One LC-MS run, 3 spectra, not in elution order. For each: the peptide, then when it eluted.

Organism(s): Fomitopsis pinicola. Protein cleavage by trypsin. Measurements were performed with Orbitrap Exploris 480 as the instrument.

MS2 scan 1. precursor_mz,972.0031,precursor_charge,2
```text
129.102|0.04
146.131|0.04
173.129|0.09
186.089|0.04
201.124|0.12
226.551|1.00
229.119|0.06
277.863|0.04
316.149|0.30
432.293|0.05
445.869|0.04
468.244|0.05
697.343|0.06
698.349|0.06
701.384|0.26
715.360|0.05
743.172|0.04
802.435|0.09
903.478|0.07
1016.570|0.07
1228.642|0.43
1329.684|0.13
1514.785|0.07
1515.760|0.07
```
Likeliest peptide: SLDLGQTPDLTTPTDQLK (prob. 99%)
Ions assigned: y1-H2O at 129.102, a2 at 173.129, GQ internal at 186.089, b2 at 201.124, LD internal at 229.119, b3 at 316.149, b5-H2O at 468.244, b7-H2O at 697.343, b7-NH3 at 698.349, y6 at 701.384, b7 at 715.360, y7 at 802.435, y8 at 903.478, y9 at 1016.570, y11 at 1228.642, y12 at 1329.684, y14 at 1514.785
Elution time: 70.4 minutes

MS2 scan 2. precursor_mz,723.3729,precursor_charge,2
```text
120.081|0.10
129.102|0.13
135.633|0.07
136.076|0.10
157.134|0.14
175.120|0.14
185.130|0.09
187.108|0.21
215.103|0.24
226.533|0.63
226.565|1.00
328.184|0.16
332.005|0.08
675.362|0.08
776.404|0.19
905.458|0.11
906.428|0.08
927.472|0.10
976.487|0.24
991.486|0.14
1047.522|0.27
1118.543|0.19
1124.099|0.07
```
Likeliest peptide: DVLAAAETSLYHR (prob. 99%)
Ions assigned: Imm-Y at 136.076, LA-CO internal at 157.134, y1 at 175.120, LA internal at 185.130, a2 at 187.108, b2 at 215.103, b3 at 328.184, y5 at 675.362, y6 at 776.404, y7 at 905.458, y8 at 976.487, y9 at 1047.522, y10 at 1118.543
Elution time: 61.5 minutes

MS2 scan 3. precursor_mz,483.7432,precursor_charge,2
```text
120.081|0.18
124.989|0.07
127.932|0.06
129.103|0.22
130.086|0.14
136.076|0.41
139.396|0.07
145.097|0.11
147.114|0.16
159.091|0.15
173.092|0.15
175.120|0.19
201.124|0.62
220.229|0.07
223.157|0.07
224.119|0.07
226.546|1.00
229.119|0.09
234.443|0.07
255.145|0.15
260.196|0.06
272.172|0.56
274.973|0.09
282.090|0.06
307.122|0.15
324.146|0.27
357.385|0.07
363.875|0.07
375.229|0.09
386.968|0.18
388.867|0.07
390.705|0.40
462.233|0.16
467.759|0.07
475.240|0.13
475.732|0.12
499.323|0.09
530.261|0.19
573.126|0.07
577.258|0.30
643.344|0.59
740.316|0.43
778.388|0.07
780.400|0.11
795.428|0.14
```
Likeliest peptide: WHLEEPR (prob. 98%)
Ions assigned: Imm-W at 159.091, y1 at 175.120, y2-NH3 at 255.145, y2 at 272.172, b2 at 324.146, y6^2+ at 390.705, y4 at 530.261, y5 at 643.344, y6 at 780.400
Elution time: 29.2 minutes